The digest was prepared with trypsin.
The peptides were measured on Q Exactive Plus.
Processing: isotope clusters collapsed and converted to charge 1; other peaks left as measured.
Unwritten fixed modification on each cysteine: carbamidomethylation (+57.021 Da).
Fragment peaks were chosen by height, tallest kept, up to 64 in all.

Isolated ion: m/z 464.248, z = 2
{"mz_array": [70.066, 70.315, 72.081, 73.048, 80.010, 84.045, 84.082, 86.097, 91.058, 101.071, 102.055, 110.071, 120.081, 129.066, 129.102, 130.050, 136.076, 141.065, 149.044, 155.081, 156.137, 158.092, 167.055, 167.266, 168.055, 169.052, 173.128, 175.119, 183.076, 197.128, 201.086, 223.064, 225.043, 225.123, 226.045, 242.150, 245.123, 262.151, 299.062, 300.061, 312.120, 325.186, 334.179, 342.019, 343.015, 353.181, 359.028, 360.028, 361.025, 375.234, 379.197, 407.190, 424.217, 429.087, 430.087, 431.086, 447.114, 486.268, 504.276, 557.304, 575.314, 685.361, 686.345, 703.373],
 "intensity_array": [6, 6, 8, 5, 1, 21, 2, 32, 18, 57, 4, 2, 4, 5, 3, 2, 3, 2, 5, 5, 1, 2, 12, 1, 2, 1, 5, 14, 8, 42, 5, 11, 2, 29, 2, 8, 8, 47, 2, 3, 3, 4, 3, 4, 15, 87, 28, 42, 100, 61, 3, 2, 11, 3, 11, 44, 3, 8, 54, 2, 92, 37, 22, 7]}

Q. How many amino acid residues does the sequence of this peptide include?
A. It has 8 residues.

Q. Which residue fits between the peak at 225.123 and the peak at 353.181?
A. For a gap of 128.058, the match is glutamine (Q), with residue mass 128.059.

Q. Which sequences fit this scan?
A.
- [-17.0265]-QLQAEISR (0.99)

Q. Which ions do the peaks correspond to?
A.
84.045: a(1)+
86.097: L/I immonium
101.071: Q immonium
102.055: E immonium
158.092: y(1)-NH3+
175.119: y(1)+
183.076: internal AE-H2O
197.128: a(2)+
201.086: internal AE
225.123: b(2)+
242.150: internal LQ
245.123: y(2)-NH3+
262.151: y(2)+
325.186: a(3)+
353.181: b(3)+
375.234: y(3)+
407.190: b(4)-NH3+
424.217: b(4)+
486.268: y(4)-H2O+
504.276: y(4)+
557.304: y(5)-H2O+
575.314: y(5)+
685.361: y(6)-H2O+
686.345: y(6)-NH3+
703.373: y(6)+

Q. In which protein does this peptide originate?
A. Periplasmic chaperone for outer membrane proteins Skp (SAMN05444388_108179, A0A1M5RKK8), residues 60 to 67.

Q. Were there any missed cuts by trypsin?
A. Zero.

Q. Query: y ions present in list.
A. y1, y2, y3, y4, y5 and y6.